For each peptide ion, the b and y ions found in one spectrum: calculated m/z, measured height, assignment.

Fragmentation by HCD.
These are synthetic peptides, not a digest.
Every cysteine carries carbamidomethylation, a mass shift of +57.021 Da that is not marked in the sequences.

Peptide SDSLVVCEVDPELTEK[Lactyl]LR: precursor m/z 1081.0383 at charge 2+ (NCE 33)
BEGIN PEAKS
mz 175.119 intensity 0.09 [y1+]
mz 288.203 intensity 0.05 [y2+]
mz 488.319 intensity 0.05 [y3+]
mz 617.362 intensity 0.03 [y4+]
mz 718.409 intensity 0.09 [y5+]
mz 831.493 intensity 0.08 [y6+]
mz 960.536 intensity 0.03 [y7+]
mz 1057.589 intensity 1.00 [y8+]
mz 1172.616 intensity 0.37 [y9+]
mz 1271.684 intensity 0.15 [y10+]
mz 1400.727 intensity 0.11 [y11+]
mz 1560.757 intensity 0.33 [y12+]
mz 1659.826 intensity 0.24 [y13+]
mz 1758.894 intensity 0.06 [y14+]
END PEAKS

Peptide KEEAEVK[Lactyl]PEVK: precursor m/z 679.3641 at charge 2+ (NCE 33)
BEGIN PEAKS
mz 147.113 intensity 0.31 [y1+]
mz 246.181 intensity 0.38 [y2+]
mz 258.145 intensity 0.14 [b2+]
mz 375.224 intensity 0.03 [y3+]
mz 387.187 intensity 0.08 [b3+]
mz 443.729 intensity 0.05 [b7++]
mz 458.225 intensity 0.05 [b4+]
mz 472.277 intensity 1.00 [y4+]
mz 492.256 intensity 0.02 [b8++]
mz 556.777 intensity 0.02 [b9++]
mz 587.267 intensity 0.12 [b5+]
mz 615.317 intensity 0.06 [y10++]
mz 672.393 intensity 0.28 [y5+]
mz 686.336 intensity 0.17 [b6+]
mz 771.461 intensity 0.17 [y6+]
mz 886.452 intensity 0.39 [b7+]
mz 900.504 intensity 0.20 [y7+]
mz 971.541 intensity 0.29 [y8+]
mz 1100.583 intensity 0.45 [y9+]
mz 1112.547 intensity 0.22 [b9+]
mz 1211.615 intensity 0.13 [b10+]
mz 1229.626 intensity 0.36 [y10+]
END PEAKS

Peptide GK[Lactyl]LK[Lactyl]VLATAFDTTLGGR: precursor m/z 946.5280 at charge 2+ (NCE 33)
BEGIN PEAKS
mz 175.119 intensity 0.05 [y1+]
mz 232.140 intensity 0.02 [y2+]
mz 258.145 intensity 0.70 [b2+]
mz 289.162 intensity 0.10 [y3+]
mz 371.229 intensity 0.42 [b3+]
mz 402.246 intensity 0.04 [y4+]
mz 503.294 intensity 0.05 [y5+]
mz 571.345 intensity 0.19 [b4+]
mz 604.341 intensity 0.42 [y6+]
mz 670.413 intensity 0.11 [b5+]
mz 719.368 intensity 0.11 [y7+]
mz 783.497 intensity 0.03 [b6+]
mz 854.535 intensity 0.02 [b7+]
mz 866.437 intensity 0.20 [y8+]
mz 937.474 intensity 0.30 [y9+]
mz 1038.521 intensity 0.52 [y10+]
mz 1109.559 intensity 0.72 [y11+]
mz 1222.643 intensity 1.00 [y12+]
mz 1321.711 intensity 0.54 [y13+]
mz 1521.827 intensity 0.24 [y14+]
mz 1634.911 intensity 0.09 [y15+]
END PEAKS

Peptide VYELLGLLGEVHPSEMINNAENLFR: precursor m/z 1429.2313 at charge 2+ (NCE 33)
BEGIN PEAKS
mz 175.119 intensity 0.30 [y1+]
mz 263.139 intensity 0.26 [b2+]
mz 392.182 intensity 0.19 [b3+]
mz 505.266 intensity 0.16 [b4+]
mz 675.371 intensity 0.19 [b6+]
mz 1087.603 intensity 0.21 [b10+]
mz 1323.731 intensity 0.26 [b12+]
mz 1437.679 intensity 0.19 [y12+]
mz 1534.732 intensity 1.00 [y13+]
mz 1671.791 intensity 0.31 [y14+]
END PEAKS

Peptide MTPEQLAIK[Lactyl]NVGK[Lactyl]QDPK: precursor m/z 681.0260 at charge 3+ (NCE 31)
BEGIN PEAKS
mz 147.113 intensity 0.30 [y1+]
mz 180.100 intensity 0.04 [y3++]
mz 233.095 intensity 0.20 [b2+]
mz 244.129 intensity 0.11 [y4++]
mz 244.166 intensity 0.92 [y2+]
mz 359.193 intensity 0.16 [y3+]
mz 372.698 intensity 0.03 [y6++]
mz 422.232 intensity 0.08 [y7++]
mz 487.251 intensity 0.18 [y4+]
mz 542.789 intensity 0.05 [b9++]
mz 579.312 intensity 0.07 [y9++]
mz 587.249 intensity 0.05 [b5+]
mz 635.854 intensity 0.01 [y10++]
mz 649.345 intensity 0.03 [b11++]
mz 687.367 intensity 0.07 [y5+]
mz 700.333 intensity 0.16 [b6+]
mz 744.389 intensity 1.00 [y6+]
mz 771.371 intensity 0.11 [b7+]
mz 843.457 intensity 0.24 [y7+]
mz 856.465 intensity 0.01 [y14++]
mz 884.455 intensity 0.12 [b8+]
mz 904.991 intensity 0.02 [y15++]
mz 957.500 intensity 0.29 [y8+]
mz 1084.571 intensity 0.01 [b9+]
mz 1157.616 intensity 0.21 [y9+]
mz 1198.614 intensity 0.03 [b10+]
mz 1270.700 intensity 0.05 [y10+]
mz 1341.737 intensity 0.03 [y11+]
END PEAKS

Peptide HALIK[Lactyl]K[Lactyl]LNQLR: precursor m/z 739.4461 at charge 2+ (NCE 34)
BEGIN PEAKS
mz 175.119 intensity 0.27 [y1+]
mz 209.103 intensity 0.92 [b2+]
mz 288.203 intensity 0.05 [y2+]
mz 322.187 intensity 0.32 [b3+]
mz 416.262 intensity 0.04 [y3+]
mz 435.271 intensity 0.15 [b4+]
mz 522.314 intensity 0.03 [y7++]
mz 530.305 intensity 0.14 [y4+]
mz 635.388 intensity 0.08 [b5+]
mz 635.398 intensity 0.08 [y9++]
mz 643.389 intensity 0.18 [y5+]
mz 670.917 intensity 0.02 [y10++]
mz 843.505 intensity 0.31 [y6+]
mz 948.588 intensity 0.03 [b7+]
mz 1043.621 intensity 0.66 [y7+]
mz 1156.705 intensity 0.56 [y8+]
mz 1269.789 intensity 1.00 [y9+]
mz 1340.826 intensity 0.45 [y10+]
END PEAKS